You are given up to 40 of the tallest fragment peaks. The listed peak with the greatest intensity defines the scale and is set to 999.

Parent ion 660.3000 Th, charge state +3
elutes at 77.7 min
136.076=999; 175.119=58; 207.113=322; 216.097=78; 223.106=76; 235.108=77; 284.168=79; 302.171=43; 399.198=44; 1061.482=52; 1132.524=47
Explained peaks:
ion	m/z
y2	284.17
y3	399.20
y9	1061.48
y10	1132.52
b2	235.11
a2	207.11
internal-TN	216.10
imm Y	136.08
Likeliest peptide: YASYTNFAGSIEEFDHK
Match probability: 90%
Modified residues: none | Formula: C90H123N21O30 | Monoisotopic mass: 1977.8745 Da | Mass error: +1.9 ppm | Explained intensity: 91% | Bonds covered: 5 of 16 | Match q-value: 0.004 | Neutral mass: 1977.878 Da

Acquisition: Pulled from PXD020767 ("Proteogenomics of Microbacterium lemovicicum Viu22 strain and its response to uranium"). The sample material stems from Microbacterium sp. LEw-1055. Conditions of this sample: strain: Viu22. Digested with trypsin. The peptides were measured on Q Exactive HF.